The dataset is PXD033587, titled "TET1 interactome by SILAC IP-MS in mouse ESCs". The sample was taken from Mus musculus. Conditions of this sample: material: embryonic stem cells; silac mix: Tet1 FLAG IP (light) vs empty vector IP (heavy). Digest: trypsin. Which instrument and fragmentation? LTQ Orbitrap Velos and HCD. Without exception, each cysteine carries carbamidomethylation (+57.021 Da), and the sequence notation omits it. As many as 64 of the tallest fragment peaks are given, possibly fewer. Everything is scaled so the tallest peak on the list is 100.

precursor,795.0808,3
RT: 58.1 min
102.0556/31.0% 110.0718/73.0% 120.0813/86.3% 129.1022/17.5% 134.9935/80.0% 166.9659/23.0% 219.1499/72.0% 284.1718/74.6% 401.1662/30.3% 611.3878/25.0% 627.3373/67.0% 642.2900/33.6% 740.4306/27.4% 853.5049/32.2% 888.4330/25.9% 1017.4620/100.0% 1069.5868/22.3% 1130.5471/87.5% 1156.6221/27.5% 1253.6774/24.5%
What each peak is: immonium E (102.0556); immonium H (110.0718); immonium F (120.0813); y1-H2O+ (129.1022); a2+ (219.1499); y2+ (284.1718); int. PSSE (401.1662); y5+ (611.3878); y11++ (627.3373); y6+ (740.4306); y7+ (853.5049); b7+ (888.4330); b8+ (1017.4620); y9+ (1069.5868); b9+ (1130.5471); y10+ (1156.6221); y11+ (1253.6774)
Hits:
  FVELHFDELPSSELETILHK, probability 0.90
Modifications: none | Precursor mass error: +4.1 ppm | Matched intensity: 86% | Protein: Midasin (Mdn1, A2ANY6) | Protein positions: 1211-1230 | Species: Mus musculus | Observed mass: 2382.221 Da | Stretches of unproven order: F1-D7, S12-E13, T16-L18, H19-K20